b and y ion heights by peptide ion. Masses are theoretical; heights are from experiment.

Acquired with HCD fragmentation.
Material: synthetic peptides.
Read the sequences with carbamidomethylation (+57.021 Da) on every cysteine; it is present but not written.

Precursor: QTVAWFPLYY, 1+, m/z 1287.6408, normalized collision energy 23
329.18/20 "b(3)"
345.14/60 "y(2)"
400.22/90 "b(4)"
555.28/999 "y(4)"
586.30/200 "b(5)"
702.35/759 "y(5)"
733.37/989 "b(6)"
830.42/60 "b(7)"
888.43/200 "y(6)"
943.50/210 "b(8)"
959.47/130 "y(7)"
1058.53/50 "y(8)"
1106.57/579 "b(9)"

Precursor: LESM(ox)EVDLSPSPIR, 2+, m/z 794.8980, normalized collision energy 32
175.12/80 "y(1)"
243.13/150 "b(2)"
288.20/10 "y(2)"
330.17/80 "b(3)"
385.26/190 "y(3)"
472.29/40 "y(4)"
477.20/40 "b(4)"
569.34/999 "y(5)"
606.24/50 "b(5)"
656.37/360 "y(6)"
705.31/30 "b(6)"
769.46/340 "y(7)"
820.34/40 "b(7)"
884.48/579 "y(8)"
983.55/300 "y(9)"
1020.46/20 "b(9)"
1112.59/310 "y(10)"
1259.63/40 "y(11)"
1346.66/140 "y(12)"
1475.70/20 "y(13)"

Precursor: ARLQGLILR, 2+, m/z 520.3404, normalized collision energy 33
175.12/999 "y(1)"
228.15/160 "b(2)"
288.20/110 "y(2)"
320.20/30 "b(6)(2+)"
341.23/80 "b(3)"
401.29/80 "y(3)"
406.77/40 "y(7)(2+)"
469.29/70 "b(4)"
484.82/70 "y(8)(2+)"
514.37/60 "y(4)"
526.31/90 "b(5)"
571.39/529 "y(5)"
639.39/430 "b(6)"
699.45/370 "y(6)"
752.48/689 "b(7)"
812.54/659 "y(7)"
865.56/519 "b(8)"

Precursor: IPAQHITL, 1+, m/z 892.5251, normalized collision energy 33
211.14/60 "b(2)"
410.24/190 "b(4)"
483.29/210 "y(4)"
547.30/999 "b(5)"
660.38/579 "b(6)"
761.43/150 "b(7)"
779.44/230 "y(7)"

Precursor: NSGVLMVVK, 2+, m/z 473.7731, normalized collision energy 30
147.11/340 "y(1)"
202.08/549 "b(2)"
246.18/370 "y(2)"
259.10/240 "b(3)"
295.19/50 "y(5)(2+)"
344.72/30 "y(6)(2+)"
345.25/230 "y(3)"
358.17/70 "b(4)"
416.75/20 "y(8)(2+)"
471.26/20 "b(5)"
476.29/470 "y(4)"
589.37/999 "y(5)"
688.44/270 "y(6)"
745.46/939 "y(7)"
832.50/340 "y(8)"

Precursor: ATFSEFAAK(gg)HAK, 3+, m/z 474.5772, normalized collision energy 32
147.11/190 "y(1)"
173.09/460 "b(2)"
178.11/10 "y(3)(2+)"
218.15/210 "y(2)"
299.18/20 "y(4)(2+)"
334.70/80 "y(5)(2+)"
355.21/519 "y(3)"
370.21/120 "y(6)(2+)"
407.19/20 "b(4)"
443.75/549 "y(7)(2+)"
508.27/210 "y(8)(2+)"
534.26/40 "b(9)(2+)"
551.79/999 "y(9)(2+)"
597.35/400 "y(4)"
625.32/470 "y(10)(2+)"
668.38/799 "y(5)"
675.84/70 "y(11)(2+)"
739.42/969 "y(6)"
886.49/689 "y(7)"
1015.53/210 "y(8)"
1102.56/240 "y(9)"

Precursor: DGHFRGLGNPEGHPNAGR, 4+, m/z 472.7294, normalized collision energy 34
175.12/175 "y(1)"
232.14/54 "y(2)"
257.64/526 "y(5)(2+)"
303.18/162 "y(3)"
307.15/27 "b(5)(2+)"
310.11/95 "b(3)"
312.15/54 "y(9)(3+)"
326.17/40 "y(6)(2+)"
354.68/81 "y(7)(2+)"
392.20/95 "b(7)(2+)"
417.22/338 "y(4)"
419.20/54 "y(8)(2+)"
420.71/67 "b(8)(2+)"
457.18/13 "b(4)"
467.73/175 "y(9)(2+)"
477.73/243 "b(9)(2+)"
514.27/999 "y(5)"
524.75/54 "y(10)(2+)"
526.26/27 "b(10)(2+)"
526.93/122 "y(15)(3+)"
553.26/27 "y(11)(2+)"
572.62/40 "y(16)(3+)"
590.78/40 "b(11)(2+)"
613.28/27 "b(5)"
619.29/67 "b(12)(2+)"
638.31/27 "y(13)(2+)"
651.33/81 "y(6)"
708.35/122 "y(7)"
783.39/27 "b(7)"
837.40/27 "y(8)"
840.41/81 "b(8)"
954.45/189 "b(9)"
1237.57/81 "b(12)"